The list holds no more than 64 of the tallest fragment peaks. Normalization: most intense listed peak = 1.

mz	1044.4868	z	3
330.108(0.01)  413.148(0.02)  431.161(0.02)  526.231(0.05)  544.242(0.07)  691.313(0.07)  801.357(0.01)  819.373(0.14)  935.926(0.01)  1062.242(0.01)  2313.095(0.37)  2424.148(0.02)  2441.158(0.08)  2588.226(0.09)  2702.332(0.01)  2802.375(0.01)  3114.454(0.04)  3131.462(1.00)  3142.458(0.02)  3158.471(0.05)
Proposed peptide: CPETLFQPSFIGMESAGIHETTYNSIMK
ID confidence: 60%
Marked peaks: b(4)-H2O+ = 413.148, b(4)+ = 431.161, b(5)-H2O+ = 526.231, b(5)+ = 544.242, b(6)+ = 691.313, b(7)-H2O+ = 801.357, b(7)+ = 819.373, y(21)+ = 2313.095, y(22)-NH3+ = 2424.148, y(22)+ = 2441.158, y(23)+ = 2588.226, y(25)+ = 2802.375, p+ = 3131.462

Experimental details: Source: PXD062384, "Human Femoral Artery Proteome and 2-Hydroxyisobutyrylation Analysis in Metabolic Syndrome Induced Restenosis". organism=Homo sapiens. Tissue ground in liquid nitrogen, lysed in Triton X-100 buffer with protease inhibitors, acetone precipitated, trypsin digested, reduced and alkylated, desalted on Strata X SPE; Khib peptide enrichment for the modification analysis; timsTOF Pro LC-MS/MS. The proteins had been digested by trypsin. The mass spectrometer was timsTOF Pro. Where isotope peaks gave a fragment's charge, it was converted to its singly charged m/z.